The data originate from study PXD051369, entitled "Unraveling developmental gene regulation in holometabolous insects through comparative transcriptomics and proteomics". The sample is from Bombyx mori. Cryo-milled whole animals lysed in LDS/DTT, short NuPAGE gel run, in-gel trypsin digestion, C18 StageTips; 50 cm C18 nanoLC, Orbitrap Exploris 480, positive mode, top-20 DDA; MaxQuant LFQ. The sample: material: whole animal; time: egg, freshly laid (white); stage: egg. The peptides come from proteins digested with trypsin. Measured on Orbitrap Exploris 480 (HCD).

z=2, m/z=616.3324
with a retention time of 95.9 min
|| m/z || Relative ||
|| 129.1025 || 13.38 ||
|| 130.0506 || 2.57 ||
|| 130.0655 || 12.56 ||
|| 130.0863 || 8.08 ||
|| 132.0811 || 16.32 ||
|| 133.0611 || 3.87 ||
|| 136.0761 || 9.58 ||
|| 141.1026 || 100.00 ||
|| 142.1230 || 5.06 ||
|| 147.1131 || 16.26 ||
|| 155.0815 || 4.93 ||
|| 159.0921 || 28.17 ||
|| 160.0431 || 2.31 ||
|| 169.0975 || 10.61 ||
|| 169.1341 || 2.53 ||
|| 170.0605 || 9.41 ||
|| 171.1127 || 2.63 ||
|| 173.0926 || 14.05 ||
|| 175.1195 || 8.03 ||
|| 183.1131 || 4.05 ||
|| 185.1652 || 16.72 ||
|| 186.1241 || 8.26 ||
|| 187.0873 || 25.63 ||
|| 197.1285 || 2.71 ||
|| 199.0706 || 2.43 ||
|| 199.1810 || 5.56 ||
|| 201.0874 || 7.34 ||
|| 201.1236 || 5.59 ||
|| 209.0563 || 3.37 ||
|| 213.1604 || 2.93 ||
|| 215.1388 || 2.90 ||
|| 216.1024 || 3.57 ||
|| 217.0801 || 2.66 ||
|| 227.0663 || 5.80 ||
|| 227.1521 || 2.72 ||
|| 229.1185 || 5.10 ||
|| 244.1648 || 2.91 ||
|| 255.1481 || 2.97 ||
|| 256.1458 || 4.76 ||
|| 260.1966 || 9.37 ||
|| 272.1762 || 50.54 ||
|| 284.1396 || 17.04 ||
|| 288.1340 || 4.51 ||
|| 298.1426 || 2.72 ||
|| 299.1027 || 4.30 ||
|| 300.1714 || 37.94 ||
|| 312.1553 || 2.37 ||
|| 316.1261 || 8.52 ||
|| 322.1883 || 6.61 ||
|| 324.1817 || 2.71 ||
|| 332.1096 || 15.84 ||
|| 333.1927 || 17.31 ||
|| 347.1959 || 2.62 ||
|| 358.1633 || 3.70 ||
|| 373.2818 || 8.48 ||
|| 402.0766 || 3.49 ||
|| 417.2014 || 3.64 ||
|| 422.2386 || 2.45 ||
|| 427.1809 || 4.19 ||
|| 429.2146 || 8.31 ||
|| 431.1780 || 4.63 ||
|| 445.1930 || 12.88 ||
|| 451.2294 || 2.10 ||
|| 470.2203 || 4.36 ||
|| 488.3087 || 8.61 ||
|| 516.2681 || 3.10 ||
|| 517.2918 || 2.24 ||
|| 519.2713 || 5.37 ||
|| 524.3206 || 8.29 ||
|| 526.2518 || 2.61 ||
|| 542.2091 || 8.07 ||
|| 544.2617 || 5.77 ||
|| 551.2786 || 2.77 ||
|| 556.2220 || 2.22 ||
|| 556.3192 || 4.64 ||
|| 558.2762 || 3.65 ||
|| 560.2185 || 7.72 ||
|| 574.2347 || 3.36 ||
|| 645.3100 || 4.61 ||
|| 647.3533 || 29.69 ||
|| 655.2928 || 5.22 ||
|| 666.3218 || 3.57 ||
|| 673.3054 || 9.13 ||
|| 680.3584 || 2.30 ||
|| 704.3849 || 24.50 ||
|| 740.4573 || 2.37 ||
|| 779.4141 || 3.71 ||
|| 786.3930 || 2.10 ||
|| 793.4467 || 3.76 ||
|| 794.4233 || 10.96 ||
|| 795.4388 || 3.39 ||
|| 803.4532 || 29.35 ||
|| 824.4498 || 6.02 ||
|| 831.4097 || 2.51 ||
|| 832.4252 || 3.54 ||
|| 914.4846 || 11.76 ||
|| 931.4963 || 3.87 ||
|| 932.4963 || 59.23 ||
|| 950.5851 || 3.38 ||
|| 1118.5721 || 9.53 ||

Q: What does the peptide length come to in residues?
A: It has 10 residues.

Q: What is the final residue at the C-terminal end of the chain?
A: Residue: lysine (K).

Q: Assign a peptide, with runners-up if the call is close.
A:
1. LWEVSEDLIK | 99%

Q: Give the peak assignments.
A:
y1-18: 129.10
y1-17: 130.09
y1: 147.11
imm(W): 159.09
y2: 260.20
a2: 272.18
b2: 300.17
internal SED: 332.11
internal EDL: 358.16
y3: 373.28
b3: 429.21
internal VSED: 431.18
internal EVSE: 445.19
y4: 488.31
y9-17^2+: 551.28
y6: 704.38
y7: 803.45
y8-18: 914.48
y8: 932.50
y9: 1118.57

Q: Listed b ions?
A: b2 and b3.

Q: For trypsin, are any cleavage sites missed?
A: Zero missed sites.

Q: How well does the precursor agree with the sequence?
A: Compared with the calculated m/z (616.3321), the error amounts to +0.5 ppm.

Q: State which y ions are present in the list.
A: y1, y2, y3, y4, y6, y7, y8 and y9.